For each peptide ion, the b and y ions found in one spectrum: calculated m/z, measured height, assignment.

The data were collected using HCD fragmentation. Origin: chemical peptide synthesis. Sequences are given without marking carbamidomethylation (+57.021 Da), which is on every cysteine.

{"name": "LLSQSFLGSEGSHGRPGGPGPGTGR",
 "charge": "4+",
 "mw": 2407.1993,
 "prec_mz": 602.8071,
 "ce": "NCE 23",
 "peaks": [[227.175, 17.6, "b2"], [314.207, 2.2, "b3"], [442.266, 1.1, "b4"], [533.281, 1.1, "y12^2"], [540.593, 6.6, "y18^3"], [578.287, 7.7, "y19^3"], [601.810, 1.1, "y13^2"], [627.310, 9.9, "y20^3"], [656.321, 25.3, "y21^3"], [673.837, 2.2, "y15^2"], [699.007, 9.9, "y22^3"], [728.018, 100.0, "y23^3"], [738.359, 1.1, "y16^2"], [765.712, 7.7, "y24^3"], [781.875, 1.1, "y17^2"], [810.385, 6.6, "y18^2"], [866.927, 3.3, "y19^2"], [940.462, 1.1, "y20^2"], [983.978, 3.3, "y21^2"]]}

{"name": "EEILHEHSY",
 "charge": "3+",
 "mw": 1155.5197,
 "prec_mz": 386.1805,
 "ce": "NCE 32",
 "peaks": [[182.081, 100.0, "y1"], [259.092, 5.0, "b2"], [268.111, 9.0, "y4^2"], [269.113, 69.0, "y2"], [336.640, 73.0, "y5^2"], [393.182, 42.0, "y6^2"], [406.172, 61.0, "y3"], [449.725, 8.0, "y7^2"], [535.215, 36.0, "y4"], [672.274, 58.0, "y5"], [785.358, 21.0, "y6"]]}

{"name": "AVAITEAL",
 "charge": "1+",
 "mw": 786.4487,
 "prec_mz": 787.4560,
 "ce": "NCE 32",
 "peaks": [[132.102, 5.0, "y1"], [171.113, 30.0, "b2"], [203.139, 12.0, "y2"], [242.150, 100.0, "b3"], [332.182, 2.0, "y3"], [355.234, 12.0, "b4"], [433.229, 6.0, "y4"], [456.282, 10.0, "b5"], [585.324, 6.0, "b6"], [656.361, 3.0, "b7"]]}